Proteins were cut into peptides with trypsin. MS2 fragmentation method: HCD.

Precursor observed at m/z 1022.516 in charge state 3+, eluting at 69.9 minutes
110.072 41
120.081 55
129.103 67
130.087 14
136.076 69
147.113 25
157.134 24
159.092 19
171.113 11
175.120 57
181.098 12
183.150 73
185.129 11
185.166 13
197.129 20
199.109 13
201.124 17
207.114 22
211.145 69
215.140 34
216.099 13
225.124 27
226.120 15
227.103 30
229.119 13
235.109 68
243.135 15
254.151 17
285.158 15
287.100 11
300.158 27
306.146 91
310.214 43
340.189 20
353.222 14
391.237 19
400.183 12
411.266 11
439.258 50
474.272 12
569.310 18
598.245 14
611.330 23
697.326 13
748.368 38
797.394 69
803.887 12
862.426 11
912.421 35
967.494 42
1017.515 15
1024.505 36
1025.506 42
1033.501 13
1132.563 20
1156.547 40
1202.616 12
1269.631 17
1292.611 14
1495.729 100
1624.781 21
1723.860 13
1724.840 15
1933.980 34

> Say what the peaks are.
1495.729	y(13)
306.146	b(3)
183.150	int PI-CO
136.076	imm Y
797.394	y(7)
211.145	int PI
235.109	b(2)
175.120	y(1)
439.258	int PIVE
310.214	int LVP
967.494	y(17)++
1025.506	y(9)
110.072	imm H
1156.547	y(10)
748.368	y(13)++
912.421	y(8)
215.140	int EI-CO
1933.980	y(17)
227.103	int EP
300.158	int GIE
225.124	int EI-H2O
157.134	int AI-CO
611.330	y(5)
207.114	a(2)
1624.781	y(14)
1132.563	b(11)
340.189	int PEI
197.129	int VP
1269.631	y(11)
201.124	int IS
243.135	int EI
285.158	int NGL
199.109	int EP-CO
216.099	int SQ
229.119	int VE
1033.501	b(10)
474.272	y(4)
803.887	y(14)-H2O++
400.183	int DNGL
185.129	int AI
862.426	y(15)++
171.113	int GL
287.100	int DNG

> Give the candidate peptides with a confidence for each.
YAAISQDNGLVPIVEPEIMLDGEHGIER (prob. 0.99)

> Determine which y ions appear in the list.
y1, y4, y5, y7, y8, y9, y10, y11, y13, y14, y15 and y17.

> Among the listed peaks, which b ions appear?
b2, b3, b10 and b11.

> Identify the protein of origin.
Fructose-bisphosphate aldolase (FBA6, A0A9R1GUC0), residues 201 to 228 (not unique: other genes encoding it, 4).